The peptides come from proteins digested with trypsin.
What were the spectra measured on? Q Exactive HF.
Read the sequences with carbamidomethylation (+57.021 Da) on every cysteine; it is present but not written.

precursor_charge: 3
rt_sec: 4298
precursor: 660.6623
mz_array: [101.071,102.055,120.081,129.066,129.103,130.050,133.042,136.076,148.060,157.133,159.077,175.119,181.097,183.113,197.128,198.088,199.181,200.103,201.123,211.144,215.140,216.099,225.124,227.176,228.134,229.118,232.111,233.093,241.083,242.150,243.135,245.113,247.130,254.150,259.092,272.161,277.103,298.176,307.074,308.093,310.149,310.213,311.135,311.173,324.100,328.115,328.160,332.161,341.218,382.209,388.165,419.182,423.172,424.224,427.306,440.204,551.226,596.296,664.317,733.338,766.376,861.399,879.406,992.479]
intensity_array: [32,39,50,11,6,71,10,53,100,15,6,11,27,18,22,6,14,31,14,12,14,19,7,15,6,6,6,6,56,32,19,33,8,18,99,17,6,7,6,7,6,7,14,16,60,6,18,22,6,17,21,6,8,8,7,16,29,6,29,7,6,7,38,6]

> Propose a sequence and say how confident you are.
YCVQLSQIQAQISALEE (near certain, 99%)

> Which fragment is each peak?
y1+ = 148.06, y2-H2O+ = 259.09, y1-H2O+ = 130.05, b2+ = 324.10, immonium Y = 136.08, immonium E = 102.06, b7+ = 879.41, immonium Q = 101.07, b5+ = 664.32, b4+ = 551.23, int CVQ = 388.17, int ISA-H2O = 254.15, int QAQ = 328.16, int ISA = 272.16, immonium C(cam) = 133.04, b3+ = 423.17, b6-H2O+ = 733.34, b7-H2O+ = 861.40, y2+ = 277.10, b8+ = 992.48, int VQL = 341.22